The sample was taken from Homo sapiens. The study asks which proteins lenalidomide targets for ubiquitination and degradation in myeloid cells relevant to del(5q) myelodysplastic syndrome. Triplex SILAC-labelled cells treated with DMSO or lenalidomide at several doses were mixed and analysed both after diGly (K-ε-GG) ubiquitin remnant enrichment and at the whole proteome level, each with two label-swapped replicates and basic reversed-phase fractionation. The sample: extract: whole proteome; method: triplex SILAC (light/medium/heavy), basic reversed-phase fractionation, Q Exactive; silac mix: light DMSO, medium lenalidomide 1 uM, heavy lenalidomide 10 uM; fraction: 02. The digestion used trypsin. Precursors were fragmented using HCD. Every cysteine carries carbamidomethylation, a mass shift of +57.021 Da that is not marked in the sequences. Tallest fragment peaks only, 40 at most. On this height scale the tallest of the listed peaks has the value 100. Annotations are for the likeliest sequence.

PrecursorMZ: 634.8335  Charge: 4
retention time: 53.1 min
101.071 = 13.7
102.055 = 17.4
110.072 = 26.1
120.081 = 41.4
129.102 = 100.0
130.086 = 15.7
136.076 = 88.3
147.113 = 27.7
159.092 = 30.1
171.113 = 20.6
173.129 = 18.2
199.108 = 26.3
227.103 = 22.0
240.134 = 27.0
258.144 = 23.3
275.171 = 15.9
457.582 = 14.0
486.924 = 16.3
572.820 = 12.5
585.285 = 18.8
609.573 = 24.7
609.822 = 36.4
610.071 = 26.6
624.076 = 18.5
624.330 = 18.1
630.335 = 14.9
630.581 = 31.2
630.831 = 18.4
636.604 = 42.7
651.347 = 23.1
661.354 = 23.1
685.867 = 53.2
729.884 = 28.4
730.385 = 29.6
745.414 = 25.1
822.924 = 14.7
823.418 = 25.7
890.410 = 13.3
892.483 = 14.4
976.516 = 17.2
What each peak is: 129.102: y1-H2O; 120.081: imm F; 609.822: y20^4 M+1; 630.581: parent-NH3^4; 159.092: imm W; 730.385: y12^2 M+1; 729.884: y12^2; 147.113: y1; 610.071: y20^4 M+2; 199.108: b2; 110.072: imm H; 823.418: y13^2 M+1; 745.414: y6; 609.573: y20^4; 258.144: y2-NH3; 661.354: y11^2; 651.347: y16^3; 227.103: int(PE); 171.113: a2; 585.285: b5; 630.831: parent-NH3^4 M+1; 102.055: imm E; 976.516: y16^2; 486.924: y12^3; 275.171: y2; 130.086: y1-NH3; 630.335: parent-H2O^4; 822.924: y13^2; 892.483: b8; 101.071: imm Q
Proposed peptide: TPEKEPPLWHAEFTKEELVQK, 0.90
Molecular formula: C117H178N28O35
Theoretical neutral mass: 2535.3009 Da
Matched intensity: 72%
Cleavages seen: 9 of 20
Order not shown by the fragments: E3-E5, P6-L8, A11-K15, E16-V19